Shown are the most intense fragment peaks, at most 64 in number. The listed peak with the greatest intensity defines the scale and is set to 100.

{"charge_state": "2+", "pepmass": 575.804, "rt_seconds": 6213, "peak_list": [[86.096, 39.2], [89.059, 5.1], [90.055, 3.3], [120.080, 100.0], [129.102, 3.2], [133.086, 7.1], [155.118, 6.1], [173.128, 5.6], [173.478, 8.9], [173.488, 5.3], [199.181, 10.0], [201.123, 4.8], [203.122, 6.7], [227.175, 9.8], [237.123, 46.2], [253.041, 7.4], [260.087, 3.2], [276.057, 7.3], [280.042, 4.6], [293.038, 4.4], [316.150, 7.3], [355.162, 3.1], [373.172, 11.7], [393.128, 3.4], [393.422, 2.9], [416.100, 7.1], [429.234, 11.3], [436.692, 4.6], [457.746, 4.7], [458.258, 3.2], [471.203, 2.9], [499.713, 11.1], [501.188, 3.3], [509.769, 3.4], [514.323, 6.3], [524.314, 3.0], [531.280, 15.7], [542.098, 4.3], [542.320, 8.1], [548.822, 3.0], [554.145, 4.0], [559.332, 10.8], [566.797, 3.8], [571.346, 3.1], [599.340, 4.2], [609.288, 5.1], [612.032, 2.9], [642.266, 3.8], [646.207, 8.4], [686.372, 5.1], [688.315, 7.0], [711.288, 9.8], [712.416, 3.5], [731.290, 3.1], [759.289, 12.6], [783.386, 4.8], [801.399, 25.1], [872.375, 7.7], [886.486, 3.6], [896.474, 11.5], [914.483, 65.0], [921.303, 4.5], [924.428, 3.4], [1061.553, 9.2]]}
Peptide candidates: {"LLSDLGSDIFA": "99%"}
Modified residues: none
Elemental formula: C52H83N11O18
Monoisotopic mass: 1149.5918 Da
Matched intensity: 65%
Bond coverage: 8 of 10
Organism: Homo sapiens
Identified fragments:
- immonium L/I, 86.096
- y1, 90.055
- immonium F, 120.080
- internal-LS-CO, 173.128
- a2, 199.181
- internal-LS, 201.123
- b2, 227.175
- y2, 237.123
- internal-GSD, 260.087
- internal-LSD, 316.150
- internal-SDLG, 373.172
- b4, 429.234
- a5, 514.323
- b5, 542.320
- precursor-H2O++, 566.797
- a6, 571.346
- b6, 599.340
- y6, 609.288
- b7, 686.372
- b8-H2O, 783.386
- b8, 801.399
- a9, 886.486
- b9-H2O, 896.474
- b9, 914.483
- y9, 924.428
- b10, 1061.553

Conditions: Derived from Homo sapiens. Sample details: run type: fraction series; strain: SK-N-MC expressing HLA-A*02:01; material: cells; health: Ewing sarcoma; treatment: interferon gamma; dose: 100 IU/mL; time: 24 h; extract: HLA class I peptides (bb7.2 immunoprecipitation); fraction: 2. No protease was added before measurement. Instrument and fragmentation method: Orbitrap Fusion, HCD.